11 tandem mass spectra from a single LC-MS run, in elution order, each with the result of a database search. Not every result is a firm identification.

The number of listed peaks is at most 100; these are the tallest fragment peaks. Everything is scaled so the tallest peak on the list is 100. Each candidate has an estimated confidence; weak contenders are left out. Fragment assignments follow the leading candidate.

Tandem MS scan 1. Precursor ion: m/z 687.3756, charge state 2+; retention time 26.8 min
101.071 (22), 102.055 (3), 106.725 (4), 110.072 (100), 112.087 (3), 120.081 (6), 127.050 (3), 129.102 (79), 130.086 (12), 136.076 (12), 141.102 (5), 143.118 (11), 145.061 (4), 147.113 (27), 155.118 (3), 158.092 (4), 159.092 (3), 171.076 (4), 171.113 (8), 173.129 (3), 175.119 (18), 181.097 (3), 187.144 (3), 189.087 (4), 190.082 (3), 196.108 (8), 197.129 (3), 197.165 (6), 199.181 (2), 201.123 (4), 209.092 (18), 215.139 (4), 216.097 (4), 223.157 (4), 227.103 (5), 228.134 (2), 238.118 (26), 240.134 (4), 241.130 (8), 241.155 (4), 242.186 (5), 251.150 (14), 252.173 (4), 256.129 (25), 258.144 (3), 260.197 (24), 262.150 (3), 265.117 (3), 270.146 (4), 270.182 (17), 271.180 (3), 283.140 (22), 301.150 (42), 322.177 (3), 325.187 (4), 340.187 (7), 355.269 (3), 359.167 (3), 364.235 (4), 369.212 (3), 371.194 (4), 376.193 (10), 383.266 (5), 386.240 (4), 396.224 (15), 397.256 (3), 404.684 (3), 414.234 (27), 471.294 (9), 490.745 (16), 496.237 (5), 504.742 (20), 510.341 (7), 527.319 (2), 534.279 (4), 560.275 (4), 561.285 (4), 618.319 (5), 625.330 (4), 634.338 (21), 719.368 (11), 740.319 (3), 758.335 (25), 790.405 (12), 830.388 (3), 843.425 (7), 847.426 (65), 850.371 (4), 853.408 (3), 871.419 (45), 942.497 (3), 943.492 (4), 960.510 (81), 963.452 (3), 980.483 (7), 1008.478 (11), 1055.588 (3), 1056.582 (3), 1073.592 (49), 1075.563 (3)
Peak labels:
175.119  y1 +R
262.150  y2 +S
376.193  y3 +N
618.319  y5 +IE
719.368  y6 +T
790.405  y7 +A
847.426  y8 +G
960.510  y9 +L
1073.592  y10 +I
301.150  b2 +(+57.02)-DK
414.234  b3 +I
527.319  b4 +L
158.092  y1-NH3
359.167  y3-NH3
942.497  y9-H2O
943.492  y9-NH3
1055.588  y10-H2O
283.140  b2-H2O
396.224  b3-H2O
145.061  a1
386.240  a3
355.269  int(KIL)
102.055  immonium E
112.087  immonium R-NH3
Likeliest peptide: (+57.02)-DKILGATIENSR, probability 55%; DK(+57.02)ILGATIENSR, probability 20%
The peaks do not settle the modification site.

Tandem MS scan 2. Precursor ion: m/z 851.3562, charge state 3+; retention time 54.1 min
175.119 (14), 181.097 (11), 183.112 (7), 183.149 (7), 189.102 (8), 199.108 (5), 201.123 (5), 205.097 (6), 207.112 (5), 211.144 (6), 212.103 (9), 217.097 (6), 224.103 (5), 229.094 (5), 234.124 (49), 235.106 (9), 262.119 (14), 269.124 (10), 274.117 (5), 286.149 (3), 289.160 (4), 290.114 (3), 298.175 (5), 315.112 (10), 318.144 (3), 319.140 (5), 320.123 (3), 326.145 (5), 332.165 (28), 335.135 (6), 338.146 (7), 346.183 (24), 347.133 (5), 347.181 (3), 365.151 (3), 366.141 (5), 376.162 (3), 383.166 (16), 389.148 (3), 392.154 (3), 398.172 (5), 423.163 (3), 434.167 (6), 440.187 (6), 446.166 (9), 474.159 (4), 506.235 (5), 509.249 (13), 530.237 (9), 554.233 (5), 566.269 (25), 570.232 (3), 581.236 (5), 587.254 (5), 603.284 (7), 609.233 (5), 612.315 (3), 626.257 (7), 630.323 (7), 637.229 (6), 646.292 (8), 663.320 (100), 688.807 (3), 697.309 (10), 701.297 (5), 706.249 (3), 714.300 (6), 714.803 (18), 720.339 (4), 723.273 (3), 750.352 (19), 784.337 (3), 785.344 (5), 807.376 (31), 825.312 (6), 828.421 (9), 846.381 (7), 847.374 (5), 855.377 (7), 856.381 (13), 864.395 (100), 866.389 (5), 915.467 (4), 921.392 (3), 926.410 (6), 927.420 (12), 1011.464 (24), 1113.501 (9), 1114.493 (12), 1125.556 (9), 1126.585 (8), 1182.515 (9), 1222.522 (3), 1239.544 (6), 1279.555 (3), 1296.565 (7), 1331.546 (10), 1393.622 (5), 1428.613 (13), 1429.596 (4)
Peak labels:
175.119  y1 +R
289.160  y3 +GG
346.183  y4 +G
509.249  y5 +Y
566.269  y6 +G
663.320  y7 +P
332.165  y7²⁺
750.352  y8 +S
807.376  y9 +G
864.395  y10 +G
1011.464  y11 +F
506.235  y11²⁺
1182.515  y13 +GN
1239.544  y14 +G
1296.565  y15 +G
1393.622  y16 +P
697.309  y16²⁺
262.119  b2 +(+57.02)-GF
319.140  b3 +G
434.167  b4 +D
825.312  b8
646.292  y7-NH3
846.381  y10-H2O
847.374  y10-NH3
1222.522  y14-NH3
1279.555  y15-NH3
688.807  y16-NH3²⁺
855.377  y20-H2O²⁺
234.124  a2
205.097  int(FG)
212.103  int(GGP)
229.094  int(GGN)
269.124  int(GGGP)
318.144  int(PGY)
320.123  int(FGD)
335.135  int(GYN)
376.162  int(GGNF)
383.166  int(PGGGN)
392.154  int(GYNG)
530.237  int(PGGGNF)
Likeliest peptide: (+57.02)-GFGDGYNGYGGGPGGGNFGGSPGYGGGR, probability 70%

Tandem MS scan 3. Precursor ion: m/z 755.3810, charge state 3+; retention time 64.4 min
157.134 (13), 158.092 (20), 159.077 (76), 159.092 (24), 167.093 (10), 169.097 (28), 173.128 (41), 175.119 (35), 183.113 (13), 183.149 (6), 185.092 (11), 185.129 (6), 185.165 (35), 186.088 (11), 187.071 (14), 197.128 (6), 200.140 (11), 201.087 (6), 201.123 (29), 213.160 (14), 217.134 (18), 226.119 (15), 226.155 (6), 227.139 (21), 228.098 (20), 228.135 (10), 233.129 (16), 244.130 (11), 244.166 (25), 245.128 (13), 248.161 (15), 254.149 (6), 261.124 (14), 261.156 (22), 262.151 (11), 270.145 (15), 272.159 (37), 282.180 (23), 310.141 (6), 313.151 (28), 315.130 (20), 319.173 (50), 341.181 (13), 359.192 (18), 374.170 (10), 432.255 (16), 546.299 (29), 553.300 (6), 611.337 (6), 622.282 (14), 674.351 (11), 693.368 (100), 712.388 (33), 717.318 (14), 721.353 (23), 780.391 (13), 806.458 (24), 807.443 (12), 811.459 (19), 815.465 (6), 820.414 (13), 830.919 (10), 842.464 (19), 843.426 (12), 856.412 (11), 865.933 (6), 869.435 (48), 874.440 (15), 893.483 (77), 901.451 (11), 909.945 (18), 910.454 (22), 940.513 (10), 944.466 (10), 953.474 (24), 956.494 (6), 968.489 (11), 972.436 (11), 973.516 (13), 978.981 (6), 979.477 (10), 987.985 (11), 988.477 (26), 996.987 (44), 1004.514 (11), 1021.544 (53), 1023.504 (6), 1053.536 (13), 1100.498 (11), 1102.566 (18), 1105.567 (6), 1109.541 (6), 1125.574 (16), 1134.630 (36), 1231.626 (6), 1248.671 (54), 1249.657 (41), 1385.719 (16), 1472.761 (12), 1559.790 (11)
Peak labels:
175.119  y1 +R
262.151  y2 +S
820.414  y8
159.077  b2 +AS
272.159  b3 +I
359.192  b4 +S
910.454  b10
721.353  b15²⁺
158.092  y1-NH3
245.128  y2-NH3
310.141  y6-NH3²⁺
254.149  b3-H2O
341.181  b4-H2O
979.477  b11-H2O
244.166  a3
Likeliest peptide: ASISQGPPTASRAGC(+57.02)ALSAESSR picked at isotope +3, probability 50%

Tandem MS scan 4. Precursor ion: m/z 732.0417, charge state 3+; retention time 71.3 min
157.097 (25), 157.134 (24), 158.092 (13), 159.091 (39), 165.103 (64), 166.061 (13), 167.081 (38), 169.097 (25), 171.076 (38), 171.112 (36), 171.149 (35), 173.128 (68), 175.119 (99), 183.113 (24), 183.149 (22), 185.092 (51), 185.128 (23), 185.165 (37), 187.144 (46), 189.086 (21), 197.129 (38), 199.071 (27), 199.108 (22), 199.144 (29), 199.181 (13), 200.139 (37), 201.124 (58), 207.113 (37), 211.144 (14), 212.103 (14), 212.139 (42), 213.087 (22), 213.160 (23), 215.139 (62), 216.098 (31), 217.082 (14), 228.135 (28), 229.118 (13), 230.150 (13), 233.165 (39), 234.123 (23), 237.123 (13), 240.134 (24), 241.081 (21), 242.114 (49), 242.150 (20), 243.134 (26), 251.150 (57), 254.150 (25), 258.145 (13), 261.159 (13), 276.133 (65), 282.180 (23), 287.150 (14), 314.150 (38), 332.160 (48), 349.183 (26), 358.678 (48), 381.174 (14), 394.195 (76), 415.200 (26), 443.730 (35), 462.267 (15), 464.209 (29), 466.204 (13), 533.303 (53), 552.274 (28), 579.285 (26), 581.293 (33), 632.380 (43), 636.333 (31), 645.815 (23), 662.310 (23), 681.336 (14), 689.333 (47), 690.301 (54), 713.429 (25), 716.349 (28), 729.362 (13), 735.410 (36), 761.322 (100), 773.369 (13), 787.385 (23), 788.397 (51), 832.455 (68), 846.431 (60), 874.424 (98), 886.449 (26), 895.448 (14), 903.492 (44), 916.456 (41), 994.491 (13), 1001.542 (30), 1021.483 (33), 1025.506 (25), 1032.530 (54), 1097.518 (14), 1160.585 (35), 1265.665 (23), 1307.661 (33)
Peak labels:
175.119  y1 +R
349.183  y3 +SS
462.267  y4 +L
533.303  y5 +A
632.380  y6 +V
832.455  y8 +AE
903.492  y9 +A
1032.530  y10 +E
1160.585  y11 +Q
1307.661  y12 +F
251.150  b2 +LH
579.285  b5 +DNV
716.349  b6 +H
358.678  b6²⁺
787.385  b7 +A
394.195  b7²⁺
886.449  b8 +V
443.730  b8²⁺
581.293  b10²⁺ +FQ
645.815  b11²⁺ +E
681.336  b12²⁺ +A
158.092  y1-NH3
332.160  y3-NH3
466.204  int(HDNV)
Likeliest peptide: LHDNVHAVFQEAAEVALSSR picked at isotope +1, probability 99%
Molecular formula: C95H149N29O31
Residues whose order the peaks leave open: L1-H2, D3-V5, A13-E14

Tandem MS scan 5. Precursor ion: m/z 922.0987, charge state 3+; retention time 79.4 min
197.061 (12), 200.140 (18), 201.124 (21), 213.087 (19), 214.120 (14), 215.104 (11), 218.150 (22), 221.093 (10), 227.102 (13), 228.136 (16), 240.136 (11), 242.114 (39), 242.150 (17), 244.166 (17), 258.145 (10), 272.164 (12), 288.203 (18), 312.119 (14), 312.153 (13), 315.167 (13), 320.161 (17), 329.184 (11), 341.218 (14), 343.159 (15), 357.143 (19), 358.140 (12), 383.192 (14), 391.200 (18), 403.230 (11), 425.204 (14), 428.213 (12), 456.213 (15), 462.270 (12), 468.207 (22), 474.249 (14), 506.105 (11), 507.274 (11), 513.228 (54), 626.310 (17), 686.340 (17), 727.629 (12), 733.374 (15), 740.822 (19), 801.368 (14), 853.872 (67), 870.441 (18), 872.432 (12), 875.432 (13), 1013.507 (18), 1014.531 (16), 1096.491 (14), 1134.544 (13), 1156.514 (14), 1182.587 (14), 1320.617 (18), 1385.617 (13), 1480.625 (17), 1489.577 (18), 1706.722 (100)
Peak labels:
218.150  y2 +AK
733.374  y7
870.441  y8 +H
1134.544  y10 +TY
1320.617  y12 +GE
1480.625  y13 +C(+57.02)
740.822  y13²⁺
1706.722  y15 +PE
853.872  y15²⁺
242.114  b2 +(+57.02)-SP
357.143  b3 +D
456.213  b4 +V
513.228  b5 +G
626.310  b6 +L
200.140  y2-H2O
201.124  y2-NH3
329.184  y3-H2O
315.167  y6-NH3²⁺
214.120  a2
428.213  a4
213.087  int(PD)
215.104  int(DV)
221.093  int(YG)
227.102  int(PE)
312.153  int(PDV)
320.161  int(YGV)
391.200  int(GLYG)
Likeliest peptide: (+57.02)-SPDVGLYGVIPEC(+57.02)GETYHSDLAEAK, probability 75%

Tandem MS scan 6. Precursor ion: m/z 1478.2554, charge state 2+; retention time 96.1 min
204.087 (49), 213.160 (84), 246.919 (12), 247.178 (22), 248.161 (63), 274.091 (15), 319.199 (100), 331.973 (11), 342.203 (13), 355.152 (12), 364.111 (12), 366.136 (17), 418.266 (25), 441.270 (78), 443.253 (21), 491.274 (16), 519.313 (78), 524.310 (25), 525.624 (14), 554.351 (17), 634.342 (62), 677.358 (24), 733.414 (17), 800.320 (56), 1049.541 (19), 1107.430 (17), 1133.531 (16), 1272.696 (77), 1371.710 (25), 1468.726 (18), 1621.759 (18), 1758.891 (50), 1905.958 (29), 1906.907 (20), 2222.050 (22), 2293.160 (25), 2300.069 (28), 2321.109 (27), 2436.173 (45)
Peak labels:
248.161  y2 +TK
319.199  y3 +A
418.266  y4 +V
519.313  y5 +T
634.342  y6 +D
733.414  y7 +V
1049.541  y10 +STQ
2300.069  y20
213.160  b2 +VI
441.270  b4 +LD
554.351  b5 +L
1371.710  b12
1758.891  b15 +NSW
1905.958  b16 +F
2222.050  b19 +STQ
2436.173  b21 +VD
1468.726  parent-H2O²⁺
342.203  int(ILD)
Likeliest peptide: VILDLTPNYRGENSWFSTQVDTVATK picked at isotope +1, probability 99%
Molecular formula: C132H204N34O43
Residues whose order the peaks leave open: V1-I2, L3-D4, P7-E12, N13-W15, S17-Q19, T25-K26

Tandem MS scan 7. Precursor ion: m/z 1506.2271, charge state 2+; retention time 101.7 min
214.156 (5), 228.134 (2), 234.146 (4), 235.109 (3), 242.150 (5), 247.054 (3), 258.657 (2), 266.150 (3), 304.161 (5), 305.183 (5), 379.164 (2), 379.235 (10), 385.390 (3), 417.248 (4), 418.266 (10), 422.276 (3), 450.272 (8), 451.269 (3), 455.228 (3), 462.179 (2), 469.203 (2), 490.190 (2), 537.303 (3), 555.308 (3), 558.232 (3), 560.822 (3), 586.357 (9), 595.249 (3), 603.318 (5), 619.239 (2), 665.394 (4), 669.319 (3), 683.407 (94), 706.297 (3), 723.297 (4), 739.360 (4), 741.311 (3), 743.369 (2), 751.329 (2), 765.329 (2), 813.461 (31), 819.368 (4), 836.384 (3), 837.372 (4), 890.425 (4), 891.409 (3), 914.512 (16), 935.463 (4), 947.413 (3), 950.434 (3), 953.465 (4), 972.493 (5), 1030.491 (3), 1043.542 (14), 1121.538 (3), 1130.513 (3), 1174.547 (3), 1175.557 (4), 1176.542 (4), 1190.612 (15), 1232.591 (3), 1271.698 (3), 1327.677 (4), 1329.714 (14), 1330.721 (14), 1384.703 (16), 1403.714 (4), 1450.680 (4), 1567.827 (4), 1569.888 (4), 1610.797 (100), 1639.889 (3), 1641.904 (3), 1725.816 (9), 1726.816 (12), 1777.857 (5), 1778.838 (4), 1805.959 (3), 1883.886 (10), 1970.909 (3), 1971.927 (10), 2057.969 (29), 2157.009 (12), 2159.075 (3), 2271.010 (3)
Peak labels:
304.161  y2 +ER
417.248  y3 +I
603.318  y4 +W
813.461  y6 +PI
914.512  y7 +T
1043.542  y8 +E
1190.612  y9 +F
1327.677  y10 +H
1384.703  y11 +G
1610.797  y13 +PE
1725.816  y14 +D
1883.886  y16 +SA
1970.909  y17 +S
2057.969  y18 +S
2157.009  y19 +V
235.109  b2 +FS
469.203  b4 +FS
741.311  b7 +GNT
953.465  b9 +LV
1778.838  y15-H2O
890.425  y15-NH3²⁺
723.297  b7-H2O
836.384  b8-H2O
837.372  b8-NH3
935.463  b9-H2O
1726.816  y14+i
1971.927  y17+i
Likeliest peptide: FSFSGNTLVSSSADPEGHFETPIWIER picked at isotope +1, probability 99%
Molecular formula: C136H196N34O44
Residues whose order the peaks leave open: F1-S2, F3-S4, G5-T7, S12-A13, P15-E16, P22-I23, E26-R27

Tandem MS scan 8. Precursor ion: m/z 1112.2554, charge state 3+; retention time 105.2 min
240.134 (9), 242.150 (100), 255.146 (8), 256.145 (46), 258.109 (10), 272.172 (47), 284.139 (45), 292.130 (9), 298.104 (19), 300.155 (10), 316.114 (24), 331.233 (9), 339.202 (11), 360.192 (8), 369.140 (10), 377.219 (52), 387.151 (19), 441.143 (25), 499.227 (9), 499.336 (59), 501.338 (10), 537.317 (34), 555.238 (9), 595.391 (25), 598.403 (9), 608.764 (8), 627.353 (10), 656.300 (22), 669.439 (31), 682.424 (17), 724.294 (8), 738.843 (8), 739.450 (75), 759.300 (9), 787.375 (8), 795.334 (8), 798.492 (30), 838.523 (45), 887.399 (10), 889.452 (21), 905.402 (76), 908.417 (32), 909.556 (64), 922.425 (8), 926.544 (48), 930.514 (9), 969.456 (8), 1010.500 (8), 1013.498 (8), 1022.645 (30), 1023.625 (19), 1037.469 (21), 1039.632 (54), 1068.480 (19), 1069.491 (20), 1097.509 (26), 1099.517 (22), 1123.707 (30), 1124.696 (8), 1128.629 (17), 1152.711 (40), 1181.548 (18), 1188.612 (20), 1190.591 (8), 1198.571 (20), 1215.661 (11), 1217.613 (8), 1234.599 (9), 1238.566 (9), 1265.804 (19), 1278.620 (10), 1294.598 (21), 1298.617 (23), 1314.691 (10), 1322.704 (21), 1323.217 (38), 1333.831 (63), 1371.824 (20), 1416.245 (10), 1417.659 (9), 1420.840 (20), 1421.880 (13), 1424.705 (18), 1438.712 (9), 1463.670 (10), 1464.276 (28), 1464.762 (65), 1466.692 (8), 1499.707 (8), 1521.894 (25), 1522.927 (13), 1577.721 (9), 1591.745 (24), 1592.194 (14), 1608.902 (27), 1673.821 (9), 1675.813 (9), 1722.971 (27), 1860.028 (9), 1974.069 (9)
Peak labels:
272.172  y2 +PR
595.391  y5 +PLL
682.424  y6 +S
739.450  y7 +G
838.523  y8 +V
909.556  y9 +A
1022.645  y10 +L
1333.831  y13 +PLT
1420.840  y14 +S
1521.894  y15 +T
1608.902  y16 +S
1722.971  y17 +N
1860.028  y18 +H
930.514  y18²⁺
1128.629  y22²⁺
1215.661  y24²⁺ +SS
1323.217  y26²⁺ +SQ
1416.245  y27²⁺ +W
1464.762  y28²⁺ +P
242.150  b3 +LGA
255.146  y2-NH3
1314.691  y26-NH3²⁺
292.130  int(GAY)
300.155  int(ALN(+0.98))
499.227  int(PWSQ)
Likeliest peptide: LGAYPWSQSSPALN(+0.98)HNSTSPLTLAVGSPLLPR picked at isotope +2, probability 70%; LGAYPWSQSSPALNHNSTSPLTLAVGSPLLPR picked at isotope +3, probability 15%
Deamidation and a 13C precursor both add about 1 Da.

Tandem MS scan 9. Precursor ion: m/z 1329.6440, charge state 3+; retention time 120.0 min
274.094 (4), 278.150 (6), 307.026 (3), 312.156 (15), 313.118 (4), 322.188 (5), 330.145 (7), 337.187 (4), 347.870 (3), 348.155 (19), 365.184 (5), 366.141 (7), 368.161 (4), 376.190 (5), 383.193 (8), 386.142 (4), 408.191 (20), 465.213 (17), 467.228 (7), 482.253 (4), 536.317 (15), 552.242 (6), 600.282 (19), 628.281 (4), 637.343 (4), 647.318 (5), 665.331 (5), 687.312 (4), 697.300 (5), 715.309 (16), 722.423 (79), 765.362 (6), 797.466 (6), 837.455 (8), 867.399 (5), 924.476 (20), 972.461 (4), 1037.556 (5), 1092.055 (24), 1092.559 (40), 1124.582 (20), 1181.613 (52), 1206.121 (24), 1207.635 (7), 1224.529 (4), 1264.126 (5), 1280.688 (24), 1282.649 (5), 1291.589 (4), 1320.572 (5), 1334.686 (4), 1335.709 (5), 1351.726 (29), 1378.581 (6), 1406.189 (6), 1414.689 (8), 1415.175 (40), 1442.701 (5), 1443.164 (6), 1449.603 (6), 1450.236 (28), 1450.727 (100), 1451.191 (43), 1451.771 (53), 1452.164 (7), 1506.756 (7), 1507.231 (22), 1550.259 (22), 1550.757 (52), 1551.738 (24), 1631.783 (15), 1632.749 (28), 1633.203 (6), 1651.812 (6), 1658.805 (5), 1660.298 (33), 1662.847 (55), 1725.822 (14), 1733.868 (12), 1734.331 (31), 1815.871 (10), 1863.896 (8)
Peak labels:
322.188  y2 +FR
536.317  y4 +TI
722.423  y6 +SV
837.455  y7 +D
924.476  y8 +S
1037.556  y9 +L
1124.582  y10 +S
1181.613  y11 +G
1280.688  y12 +V
1351.726  y13 +A
1662.847  y16 +PDV
1092.055  y20²⁺
1206.121  y22²⁺ +LD
1414.689  y26²⁺
1506.756  y28²⁺ +IA
1550.259  y29²⁺ +S
1660.298  y31²⁺ +GY
1863.896  y34²⁺ +PYF
665.331  b6
972.461  b9 +GYS
1631.783  b31²⁺
1334.686  y13-NH3
1406.189  y26-NH3²⁺
1651.812  y31-NH3²⁺
337.187  b4-H2O
647.318  b6-H2O
867.399  b8-H2O
312.156  int(PDV)
330.145  int(SPY-H2O)
348.155  int(SPY)
368.161  int(YFG)
383.193  int(PDVA)
408.191  int(PYF)
465.213  int(PYFG)
628.281  int(PYFGY)
715.309  int(PYFGYS)
1092.559  y20²⁺+i
1550.757  y29²⁺+i
Likeliest peptide: GISPYFGYSIAGNMDLDRNSYPDVAVGSLSDSVTIFR picked at isotope +3, probability 60%; GISPYFGYSIAGN(+0.98)MDLDRNSYPDVAVGSLSDSVTIFR picked at isotope +2, probability 25%; GISPYFGYSIAGNMDLDRN(+0.98)SYPDVAVGSLSDSVTIFR picked at isotope +2, probability 15%
Deamidation and a 13C precursor both add about 1 Da.

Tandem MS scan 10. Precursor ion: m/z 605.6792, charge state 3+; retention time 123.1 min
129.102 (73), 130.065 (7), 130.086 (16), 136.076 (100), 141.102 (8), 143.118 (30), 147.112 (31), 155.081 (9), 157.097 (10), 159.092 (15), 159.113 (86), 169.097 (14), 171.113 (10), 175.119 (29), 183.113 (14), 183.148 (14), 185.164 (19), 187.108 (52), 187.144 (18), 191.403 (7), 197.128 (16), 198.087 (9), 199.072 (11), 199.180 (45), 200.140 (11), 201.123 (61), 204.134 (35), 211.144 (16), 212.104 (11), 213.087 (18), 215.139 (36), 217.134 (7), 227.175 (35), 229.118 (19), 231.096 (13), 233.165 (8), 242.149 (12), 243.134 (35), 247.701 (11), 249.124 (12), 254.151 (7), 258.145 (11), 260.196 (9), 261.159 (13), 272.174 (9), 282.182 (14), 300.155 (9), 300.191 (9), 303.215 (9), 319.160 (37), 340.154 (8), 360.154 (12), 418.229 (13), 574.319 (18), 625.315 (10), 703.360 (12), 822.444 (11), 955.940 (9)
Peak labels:
147.112  y1 +K
204.134  y2 +G
319.160  y3 +N(+0.98)
418.229  y4 +V
574.319  y6 +GV
703.360  y7 +E
187.108  b2 +SV
300.191  b3 +L
129.102  y1-H2O
130.086  y1-NH3
169.097  b2-H2O
282.182  b3-H2O
159.113  a2
Likeliest peptide: SVLLELTAALTEGVVN(+0.98)GK, probability 90%
Molecular formula: C80H139N19O28
Mass error: +6.6 ppm
Residues whose order the peaks leave open: S1-V2, L4-T11, G13-V14

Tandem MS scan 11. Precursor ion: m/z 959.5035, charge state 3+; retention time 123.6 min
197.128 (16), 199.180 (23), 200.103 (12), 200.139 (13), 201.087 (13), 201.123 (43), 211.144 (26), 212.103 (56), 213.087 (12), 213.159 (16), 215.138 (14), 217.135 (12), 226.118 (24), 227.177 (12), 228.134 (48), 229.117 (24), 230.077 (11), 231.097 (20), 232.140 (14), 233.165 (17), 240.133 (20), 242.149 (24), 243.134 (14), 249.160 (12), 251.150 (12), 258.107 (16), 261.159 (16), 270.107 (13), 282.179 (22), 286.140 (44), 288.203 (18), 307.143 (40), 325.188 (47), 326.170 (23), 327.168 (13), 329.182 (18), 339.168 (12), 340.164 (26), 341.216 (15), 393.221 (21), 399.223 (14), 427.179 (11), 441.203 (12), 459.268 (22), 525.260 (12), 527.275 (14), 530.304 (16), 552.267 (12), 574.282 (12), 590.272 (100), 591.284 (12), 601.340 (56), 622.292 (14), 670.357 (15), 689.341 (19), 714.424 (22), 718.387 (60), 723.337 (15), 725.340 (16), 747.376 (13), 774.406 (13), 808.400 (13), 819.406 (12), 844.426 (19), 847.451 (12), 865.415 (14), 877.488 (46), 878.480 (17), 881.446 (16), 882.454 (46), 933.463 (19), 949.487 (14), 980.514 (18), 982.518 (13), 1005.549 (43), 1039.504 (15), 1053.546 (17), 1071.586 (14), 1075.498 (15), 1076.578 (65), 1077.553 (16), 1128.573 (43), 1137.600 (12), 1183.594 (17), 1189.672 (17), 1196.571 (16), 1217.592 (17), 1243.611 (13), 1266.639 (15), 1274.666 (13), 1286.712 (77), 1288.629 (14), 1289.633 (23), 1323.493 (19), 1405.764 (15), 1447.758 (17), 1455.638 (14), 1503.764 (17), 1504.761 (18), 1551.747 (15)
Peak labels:
232.140  y2 +GR
459.268  y5 +AGV
530.304  y6 +A
601.340  y7 +A
714.424  y8 +L
877.488  y9 +Y
1005.549  y10 +Q
1076.578  y11 +A
1189.672  y12 +L
1286.712  y13 +P
1503.764  y15 +GC(+57.02)
1266.639  y25²⁺
1128.573  y23-NH3²⁺
325.188  b4-H2O
1183.594  b12-H2O
200.103  int(AAG)
228.134  int(GGL)
282.179  int(PLA)
1504.761  y15+i
Likeliest peptide: LGTAC(+57.02)VLIVGC(+57.02)GGLGC(+57.02)PLAQYLAAAGVGR picked at isotope +2, probability 90%
Molecular formula: C124H208N36O36S3
Residues whose order the peaks leave open: L1-A4, C5-L14, G15-C16, A25-V27, G28-R29

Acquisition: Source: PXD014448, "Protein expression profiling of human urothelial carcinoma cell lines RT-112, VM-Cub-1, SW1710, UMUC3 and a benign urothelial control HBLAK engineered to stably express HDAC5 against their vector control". The sample analysed here came from Homo sapiens. The study examines how stable lentiviral overexpression of HDAC5 changes the proteome of four urothelial carcinoma cell lines (RT112, VM-Cub-1, SW1710, UM-UC-3), each compared with its vector-only control. A benign immortalized urothelial cell line (HBLAK) with vector only was included as a non-cancerous reference. Cells lysed in urea/thiourea/CHAPS buffer, proteins stacked in acrylamide gel, in-gel trypsin digestion; label-free LC-MS on Ultimate 3000 RSLC with 2 h gradient and Q Exactive Plus, data-dependent top10; MaxQuant LFQ. Sample conditions: strain: VM-CUB-1; material: cultured cells; genotype: empty vector control; health: urothelial carcinoma; medium: DMEM GlutaMAX with 10% fetal calf serum. Proteins were cut into peptides with trypsin. Acquired with HCD fragmentation.